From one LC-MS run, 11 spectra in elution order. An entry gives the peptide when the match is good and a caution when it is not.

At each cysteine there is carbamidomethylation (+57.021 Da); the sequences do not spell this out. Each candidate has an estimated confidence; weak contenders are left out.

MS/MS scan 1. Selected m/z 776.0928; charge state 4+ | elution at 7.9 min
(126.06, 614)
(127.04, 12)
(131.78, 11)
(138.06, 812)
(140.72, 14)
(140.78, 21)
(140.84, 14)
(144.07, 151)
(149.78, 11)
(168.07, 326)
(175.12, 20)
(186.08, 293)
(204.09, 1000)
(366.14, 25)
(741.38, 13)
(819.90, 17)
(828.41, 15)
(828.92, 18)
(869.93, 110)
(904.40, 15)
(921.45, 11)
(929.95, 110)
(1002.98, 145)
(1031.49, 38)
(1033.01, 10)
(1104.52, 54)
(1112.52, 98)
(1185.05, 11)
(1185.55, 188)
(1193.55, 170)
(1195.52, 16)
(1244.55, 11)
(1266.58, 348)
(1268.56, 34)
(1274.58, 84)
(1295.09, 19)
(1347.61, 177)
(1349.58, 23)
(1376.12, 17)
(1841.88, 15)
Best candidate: no confident match
Observed mass: 3100.342 Da

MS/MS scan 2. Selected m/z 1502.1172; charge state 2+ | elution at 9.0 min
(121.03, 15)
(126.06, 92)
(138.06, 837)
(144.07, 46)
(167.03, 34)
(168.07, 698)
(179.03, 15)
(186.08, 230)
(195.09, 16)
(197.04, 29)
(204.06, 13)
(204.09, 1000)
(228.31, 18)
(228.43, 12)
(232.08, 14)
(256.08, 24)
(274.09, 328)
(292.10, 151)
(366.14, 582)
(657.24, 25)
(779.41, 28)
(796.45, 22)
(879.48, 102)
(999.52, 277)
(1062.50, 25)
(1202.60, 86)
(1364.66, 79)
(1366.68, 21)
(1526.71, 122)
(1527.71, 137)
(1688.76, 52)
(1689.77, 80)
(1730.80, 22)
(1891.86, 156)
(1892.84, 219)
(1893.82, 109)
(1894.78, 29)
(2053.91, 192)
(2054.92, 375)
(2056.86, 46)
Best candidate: no confident match
Observed mass: 3002.220 Da

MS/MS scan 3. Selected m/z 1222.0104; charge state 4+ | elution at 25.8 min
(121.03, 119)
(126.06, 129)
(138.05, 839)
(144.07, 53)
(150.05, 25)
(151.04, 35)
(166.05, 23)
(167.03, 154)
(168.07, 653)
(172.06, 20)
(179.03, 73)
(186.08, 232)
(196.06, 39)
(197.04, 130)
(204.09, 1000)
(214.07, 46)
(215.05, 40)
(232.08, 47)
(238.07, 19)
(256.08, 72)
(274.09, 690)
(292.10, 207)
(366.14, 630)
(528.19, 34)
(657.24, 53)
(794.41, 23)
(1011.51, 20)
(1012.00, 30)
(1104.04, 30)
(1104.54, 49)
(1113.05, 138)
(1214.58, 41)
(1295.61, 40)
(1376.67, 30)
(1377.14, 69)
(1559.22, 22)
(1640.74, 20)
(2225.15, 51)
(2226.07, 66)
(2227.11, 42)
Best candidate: no reliable match
Observed mass: 4884.012 Da

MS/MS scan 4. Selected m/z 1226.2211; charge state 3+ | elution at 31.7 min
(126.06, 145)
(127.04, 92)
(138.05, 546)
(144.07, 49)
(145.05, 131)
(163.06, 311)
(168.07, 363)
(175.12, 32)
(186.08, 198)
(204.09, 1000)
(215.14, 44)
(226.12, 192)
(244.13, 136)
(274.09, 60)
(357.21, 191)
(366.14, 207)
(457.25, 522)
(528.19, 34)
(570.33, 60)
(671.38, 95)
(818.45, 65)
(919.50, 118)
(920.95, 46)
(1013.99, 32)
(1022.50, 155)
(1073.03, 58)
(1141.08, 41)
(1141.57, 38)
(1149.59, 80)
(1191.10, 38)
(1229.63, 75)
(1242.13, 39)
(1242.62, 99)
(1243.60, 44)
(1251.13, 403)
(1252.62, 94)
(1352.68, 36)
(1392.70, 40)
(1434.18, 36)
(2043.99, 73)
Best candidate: unknown
Observed mass: 3675.641 Da

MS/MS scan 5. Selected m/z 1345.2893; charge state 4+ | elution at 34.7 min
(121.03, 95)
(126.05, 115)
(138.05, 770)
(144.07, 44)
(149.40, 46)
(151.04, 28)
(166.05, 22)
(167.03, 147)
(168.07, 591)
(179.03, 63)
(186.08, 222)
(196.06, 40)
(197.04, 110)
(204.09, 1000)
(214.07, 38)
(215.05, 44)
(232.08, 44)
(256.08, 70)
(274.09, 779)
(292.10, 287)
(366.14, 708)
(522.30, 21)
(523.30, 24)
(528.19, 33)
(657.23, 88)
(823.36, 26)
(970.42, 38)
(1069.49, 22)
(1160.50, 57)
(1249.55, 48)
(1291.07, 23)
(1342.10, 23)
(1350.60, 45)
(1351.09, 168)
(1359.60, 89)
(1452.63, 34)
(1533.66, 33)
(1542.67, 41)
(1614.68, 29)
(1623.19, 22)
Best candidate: unidentified
Observed mass: 5377.128 Da

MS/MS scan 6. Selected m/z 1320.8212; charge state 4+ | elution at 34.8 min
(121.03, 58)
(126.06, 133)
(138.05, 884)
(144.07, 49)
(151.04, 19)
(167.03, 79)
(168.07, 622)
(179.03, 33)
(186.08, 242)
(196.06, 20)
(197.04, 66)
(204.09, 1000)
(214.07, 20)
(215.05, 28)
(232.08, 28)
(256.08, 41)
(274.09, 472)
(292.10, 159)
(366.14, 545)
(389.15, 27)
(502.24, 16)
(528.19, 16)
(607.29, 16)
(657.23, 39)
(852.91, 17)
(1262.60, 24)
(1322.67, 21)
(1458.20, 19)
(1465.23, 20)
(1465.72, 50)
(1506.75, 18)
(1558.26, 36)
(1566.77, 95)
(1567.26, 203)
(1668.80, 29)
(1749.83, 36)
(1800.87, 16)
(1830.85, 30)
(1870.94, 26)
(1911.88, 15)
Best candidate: unidentified
Observed mass: 5279.256 Da

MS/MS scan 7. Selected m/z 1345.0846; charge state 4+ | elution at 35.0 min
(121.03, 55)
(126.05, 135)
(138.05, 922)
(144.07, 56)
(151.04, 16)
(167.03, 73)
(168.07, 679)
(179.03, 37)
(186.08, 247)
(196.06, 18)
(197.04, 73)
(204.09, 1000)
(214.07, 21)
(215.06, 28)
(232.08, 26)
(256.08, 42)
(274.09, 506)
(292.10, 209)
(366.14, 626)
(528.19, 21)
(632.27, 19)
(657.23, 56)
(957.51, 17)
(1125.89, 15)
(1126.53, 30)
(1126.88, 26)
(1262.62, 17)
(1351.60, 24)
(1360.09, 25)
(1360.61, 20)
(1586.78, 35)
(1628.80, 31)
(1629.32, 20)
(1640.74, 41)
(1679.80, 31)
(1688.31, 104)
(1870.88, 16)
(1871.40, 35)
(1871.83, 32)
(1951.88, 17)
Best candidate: not identified
Observed mass: 5376.309 Da

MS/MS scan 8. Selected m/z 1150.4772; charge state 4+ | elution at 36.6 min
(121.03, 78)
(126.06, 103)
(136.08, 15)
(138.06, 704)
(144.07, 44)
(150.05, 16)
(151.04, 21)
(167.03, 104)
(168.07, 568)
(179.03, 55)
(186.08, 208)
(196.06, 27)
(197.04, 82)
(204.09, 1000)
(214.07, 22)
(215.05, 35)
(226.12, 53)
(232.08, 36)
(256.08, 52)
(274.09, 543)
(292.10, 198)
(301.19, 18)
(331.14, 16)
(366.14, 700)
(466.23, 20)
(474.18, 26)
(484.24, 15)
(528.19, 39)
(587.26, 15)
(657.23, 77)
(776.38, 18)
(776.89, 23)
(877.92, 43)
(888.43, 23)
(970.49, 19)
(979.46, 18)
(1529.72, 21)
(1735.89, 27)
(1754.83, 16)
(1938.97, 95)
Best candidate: ALPQPQN[Glycan:HexNAc5Hex6NeuAc3]VTSLLGCTH via the M+2 peak
Estimated confidence: strong, 90%
PTMs: an N-glycan of composition HexNAc5Hex6NeuAc3 on N7
Formula: C183H298N30O103S
Share of listed intensity explained: 84%
Bonds covered: 4 of 15
From protein: Hemopexin (HPX, P02790)
Protein's organism: Homo sapiens
Observed mass: 4597.880 Da (M+2 peak)
Marked peaks: {"HexNAc fragment oxonium": 138.06, "HexNAc fragment oxonium": 144.07, "HexNAc-2H2O oxonium": 168.07, "HexNAc-H2O oxonium": 186.08, "HexNAc oxonium": 204.09, "int(PQ)": 226.12, "NeuAc-H2O oxonium": 274.09, "NeuAc oxonium": 292.10, "int(LGC)": 331.14, "HexHexNAc oxonium": 366.14, "y4": 474.18, "Hex2HexNAc oxonium": 528.19, "y5": 587.26, "HexHexNAcNeuAc oxonium": 657.23, "y14++": 776.38, "y14++ isotope": 776.89, "y8": 888.43, "Y0": 1735.89, "Y1": 1938.97}

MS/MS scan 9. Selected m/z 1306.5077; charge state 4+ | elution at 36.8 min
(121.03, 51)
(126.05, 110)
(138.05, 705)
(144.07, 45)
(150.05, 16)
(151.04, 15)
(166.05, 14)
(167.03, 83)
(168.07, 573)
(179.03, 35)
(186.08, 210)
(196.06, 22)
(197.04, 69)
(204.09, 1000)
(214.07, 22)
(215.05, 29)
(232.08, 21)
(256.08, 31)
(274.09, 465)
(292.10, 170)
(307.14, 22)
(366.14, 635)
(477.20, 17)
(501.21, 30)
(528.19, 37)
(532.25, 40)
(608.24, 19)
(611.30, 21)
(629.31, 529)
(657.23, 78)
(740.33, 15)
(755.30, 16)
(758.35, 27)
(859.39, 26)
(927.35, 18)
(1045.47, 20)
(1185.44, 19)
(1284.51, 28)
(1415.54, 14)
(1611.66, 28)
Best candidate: no reliable match
Observed mass: 5222.002 Da

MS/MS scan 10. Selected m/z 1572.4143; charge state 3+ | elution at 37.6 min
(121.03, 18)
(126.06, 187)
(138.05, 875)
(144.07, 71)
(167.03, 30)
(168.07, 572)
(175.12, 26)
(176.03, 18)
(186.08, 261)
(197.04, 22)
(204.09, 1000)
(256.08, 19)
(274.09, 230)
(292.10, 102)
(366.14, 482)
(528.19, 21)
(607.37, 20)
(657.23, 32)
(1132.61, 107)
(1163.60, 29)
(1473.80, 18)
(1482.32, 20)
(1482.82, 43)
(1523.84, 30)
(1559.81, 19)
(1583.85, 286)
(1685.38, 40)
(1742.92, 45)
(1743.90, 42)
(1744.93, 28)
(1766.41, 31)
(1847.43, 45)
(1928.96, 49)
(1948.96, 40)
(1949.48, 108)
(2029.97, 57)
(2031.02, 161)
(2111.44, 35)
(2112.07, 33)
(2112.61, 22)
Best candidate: unidentified
Observed mass: 4714.221 Da

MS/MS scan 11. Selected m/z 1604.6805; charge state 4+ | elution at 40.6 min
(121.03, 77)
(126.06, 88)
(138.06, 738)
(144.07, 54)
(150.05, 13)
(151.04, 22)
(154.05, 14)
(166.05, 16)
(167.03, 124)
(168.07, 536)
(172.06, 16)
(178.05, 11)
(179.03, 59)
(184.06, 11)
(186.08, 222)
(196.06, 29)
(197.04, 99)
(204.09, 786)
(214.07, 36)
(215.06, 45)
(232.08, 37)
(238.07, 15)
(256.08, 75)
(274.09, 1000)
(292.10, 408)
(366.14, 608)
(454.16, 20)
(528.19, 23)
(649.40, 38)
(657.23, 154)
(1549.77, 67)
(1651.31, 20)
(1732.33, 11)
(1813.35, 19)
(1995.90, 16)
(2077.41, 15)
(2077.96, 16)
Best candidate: none found
Observed mass: 6414.693 Da

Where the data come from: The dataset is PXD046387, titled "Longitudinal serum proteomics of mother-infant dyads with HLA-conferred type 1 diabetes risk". Sampled organism(s): Homo sapiens. Sample conditions: material: serum; clinical group: HLA-conferred type 1 diabetes risk; time: time of delivery. Digestion was done with trypsin. Setup: Q Exactive HF, HCD.